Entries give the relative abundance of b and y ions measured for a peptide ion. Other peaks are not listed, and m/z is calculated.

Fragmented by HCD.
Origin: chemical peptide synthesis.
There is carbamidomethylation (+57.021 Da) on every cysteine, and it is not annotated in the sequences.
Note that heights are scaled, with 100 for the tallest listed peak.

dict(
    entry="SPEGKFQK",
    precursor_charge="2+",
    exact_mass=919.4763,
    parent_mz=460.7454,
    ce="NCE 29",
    peaks=[(147.113, 36, "y1"), (185.092, 26, "b2"), (275.171, 4, "y2"), (314.135, 13, "b3"), (368.703, 5, "y6^2"), (417.229, 100, "y7^2"), (422.240, 10, "y3"), (499.251, 2, "b5"), (607.356, 37, "y5"), (736.399, 36, "y6"), (774.378, 6, "b7"), (833.452, 6, "y7")]
)

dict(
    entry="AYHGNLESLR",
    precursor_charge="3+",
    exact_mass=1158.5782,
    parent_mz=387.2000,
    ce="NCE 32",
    peaks=[(175.119, 53, "y1"), (272.119, 2, "b5^2"), (288.203, 29, "y2"), (372.167, 11, "b3"), (375.235, 100, "y3"), (429.188, 9, "b4"), (463.246, 4, "y8^2"), (504.278, 40, "y4"), (543.231, 28, "b5"), (617.362, 4, "y5"), (656.315, 16, "b6")]
)

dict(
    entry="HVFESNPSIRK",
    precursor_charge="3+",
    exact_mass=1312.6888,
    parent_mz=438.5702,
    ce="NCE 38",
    peaks=[(147.113, 17, "y1"), (237.135, 89, "b2"), (300.695, 16, "y5^2"), (303.214, 9, "y2"), (384.203, 39, "b3"), (416.298, 20, "y3"), (503.330, 66, "y4"), (513.246, 24, "b4"), (600.278, 6, "b5"), (600.383, 100, "y5"), (714.321, 4, "b6"), (801.458, 6, "y7")]
)

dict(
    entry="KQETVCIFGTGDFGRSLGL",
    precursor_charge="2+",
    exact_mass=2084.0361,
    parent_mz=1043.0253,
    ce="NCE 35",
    peaks=[(132.102, 1, "y1"), (189.123, 3, "y2"), (257.161, 21, "b2"), (386.203, 20, "b3"), (487.251, 11, "b4"), (545.341, 4, "y5"), (586.320, 15, "b5"), (602.362, 13, "y6"), (746.350, 11, "b6"), (749.430, 100, "y7"), (848.909, 2, "b15^2"), (859.434, 12, "b7"), (864.457, 6, "y8"), (921.479, 16, "y9"), (1006.503, 4, "b8"), (1022.527, 11, "y10"), (1079.548, 52, "y11"), (1226.616, 62, "y12"), (1336.620, 2, "b12"), (1339.700, 17, "y13"), (1499.731, 19, "y14"), (1598.800, 2, "y15")]
)